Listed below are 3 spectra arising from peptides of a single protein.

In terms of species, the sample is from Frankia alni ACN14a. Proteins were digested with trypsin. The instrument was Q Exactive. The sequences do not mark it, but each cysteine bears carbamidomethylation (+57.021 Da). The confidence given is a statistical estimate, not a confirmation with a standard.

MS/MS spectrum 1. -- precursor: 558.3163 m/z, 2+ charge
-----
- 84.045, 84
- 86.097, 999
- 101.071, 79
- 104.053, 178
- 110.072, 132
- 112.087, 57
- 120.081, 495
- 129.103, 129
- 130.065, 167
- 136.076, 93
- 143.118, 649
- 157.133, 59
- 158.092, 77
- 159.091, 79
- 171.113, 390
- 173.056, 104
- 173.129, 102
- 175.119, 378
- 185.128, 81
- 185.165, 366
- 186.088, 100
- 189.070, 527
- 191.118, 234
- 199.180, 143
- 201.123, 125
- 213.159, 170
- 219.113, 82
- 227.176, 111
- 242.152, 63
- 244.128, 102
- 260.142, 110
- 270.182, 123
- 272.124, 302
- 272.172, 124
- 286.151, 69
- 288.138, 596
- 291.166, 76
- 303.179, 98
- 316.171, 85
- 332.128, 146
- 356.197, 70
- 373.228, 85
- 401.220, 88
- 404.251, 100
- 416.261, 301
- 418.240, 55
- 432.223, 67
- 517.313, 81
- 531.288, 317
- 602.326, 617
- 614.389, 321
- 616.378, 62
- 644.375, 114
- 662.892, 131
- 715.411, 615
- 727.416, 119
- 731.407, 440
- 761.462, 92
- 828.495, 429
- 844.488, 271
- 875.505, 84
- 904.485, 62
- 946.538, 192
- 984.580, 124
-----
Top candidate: MGVLLADVAAR - 0.99
Peak identities: imm(L/I) 86.097 | imm(M) 104.053 | imm(R-NH3) 112.087 | internal LA-CO 157.133 | y1-NH3 158.092 | y1 175.119 | internal LA 185.128 | internal VL-CO 185.165 | b2 189.070 | internal LL-CO 199.180 | internal VL 213.159 | internal LL 227.176 | a3 260.142 | internal GVL 270.182 | b3 288.138 | a4 373.228 | b4 401.220 | y4 416.261 | y5 531.288 | y6 602.326 | y7 715.411 | y8 828.495 | y10 984.580
Probably co-isolated: AVANFPILGSK (2+), giving b2 171.113 | b3 242.152 | y3 291.166 | y4 404.251 | y6 614.389 | y8 875.505 | y9 946.538

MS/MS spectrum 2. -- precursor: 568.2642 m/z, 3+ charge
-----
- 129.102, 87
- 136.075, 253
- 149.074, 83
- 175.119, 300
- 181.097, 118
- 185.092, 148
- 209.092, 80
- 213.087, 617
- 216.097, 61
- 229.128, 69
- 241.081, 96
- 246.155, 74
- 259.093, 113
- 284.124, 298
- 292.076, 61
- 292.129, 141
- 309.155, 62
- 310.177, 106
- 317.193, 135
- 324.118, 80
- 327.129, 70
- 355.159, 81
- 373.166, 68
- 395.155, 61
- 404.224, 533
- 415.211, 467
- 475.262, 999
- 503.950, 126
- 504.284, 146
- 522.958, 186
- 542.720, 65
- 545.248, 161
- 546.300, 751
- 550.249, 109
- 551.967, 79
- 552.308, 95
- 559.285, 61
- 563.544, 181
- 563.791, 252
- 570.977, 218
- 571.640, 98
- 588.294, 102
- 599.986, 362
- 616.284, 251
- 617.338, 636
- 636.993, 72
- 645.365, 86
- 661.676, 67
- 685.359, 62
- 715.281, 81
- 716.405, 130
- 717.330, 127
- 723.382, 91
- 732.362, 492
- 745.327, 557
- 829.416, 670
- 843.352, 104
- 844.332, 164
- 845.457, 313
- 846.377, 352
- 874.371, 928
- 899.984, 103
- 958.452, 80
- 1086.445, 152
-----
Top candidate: MREQAEEPDAAASAAR - 0.99
Peak identities: y1 175.119 | internal PD-CO 185.092 | internal PD 213.087 | y2-NH3 229.128 | internal EE-H2O 241.081 | y2 246.155 | internal EE 259.093 | internal PDA 284.124 | y3 317.193 | internal PDAA 355.159 | b6²⁺ 373.166 | y4 404.224 | y9²⁺ 415.211 | y5 475.262 | b4 545.248 | y6 546.300 | a5 588.294 | b5 616.284 | y7 617.338 | a6 717.330 | y8 732.362 | b6 745.327 | y9 829.416 | a7 846.377 | b7 874.371 | y10 958.452 | b9 1086.445

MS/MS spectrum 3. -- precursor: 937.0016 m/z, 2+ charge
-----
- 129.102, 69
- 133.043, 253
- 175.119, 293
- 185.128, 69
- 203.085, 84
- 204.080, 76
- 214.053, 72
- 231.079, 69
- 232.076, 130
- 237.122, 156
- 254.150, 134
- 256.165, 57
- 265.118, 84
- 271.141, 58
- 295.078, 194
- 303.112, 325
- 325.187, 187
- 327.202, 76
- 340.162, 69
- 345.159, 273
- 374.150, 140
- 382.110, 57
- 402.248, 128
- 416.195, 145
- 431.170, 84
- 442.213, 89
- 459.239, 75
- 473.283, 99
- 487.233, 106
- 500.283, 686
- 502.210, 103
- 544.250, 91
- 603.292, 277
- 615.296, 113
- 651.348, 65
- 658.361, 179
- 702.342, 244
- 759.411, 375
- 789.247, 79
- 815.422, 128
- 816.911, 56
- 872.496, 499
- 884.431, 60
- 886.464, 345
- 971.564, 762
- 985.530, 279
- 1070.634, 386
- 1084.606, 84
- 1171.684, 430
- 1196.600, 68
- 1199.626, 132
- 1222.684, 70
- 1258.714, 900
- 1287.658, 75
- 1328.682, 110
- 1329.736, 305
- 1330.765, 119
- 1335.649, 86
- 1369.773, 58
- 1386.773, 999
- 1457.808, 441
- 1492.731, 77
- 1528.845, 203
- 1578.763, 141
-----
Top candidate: LACAAGASTVVLTNAAGGLR - 0.99
Peak identities: imm(C(cam)) 133.043 | y1 175.119 | b2 185.128 | internal AC-CO 204.080 | internal AC 232.076 | internal AAGA 271.141 | internal ACA 303.112 | b3 345.159 | internal ACAA 374.150 | y4 402.248 | b4 416.195 | a5 459.239 | y5 473.283 | b5 487.233 | b6 544.250 | b7 615.296 | y7 658.361 | y8 759.411 | y9 872.496 | b10-H2O 884.431 | y10 971.564 | y11 1070.634 | y12 1171.684 | y13 1258.714 | y15 1386.773 | y16 1457.808 | y17 1528.845

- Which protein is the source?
  Purine nucleoside phosphorylase (deoD, Q0RRF7).

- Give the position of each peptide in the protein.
  MREQAEEPDAAASAAR (1-16), LACAAGASTVVLTNAAGGLR (108-127), MGVLLADVAAR (259-269).

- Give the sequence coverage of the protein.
  17% coverage, from 47 of 270 residues.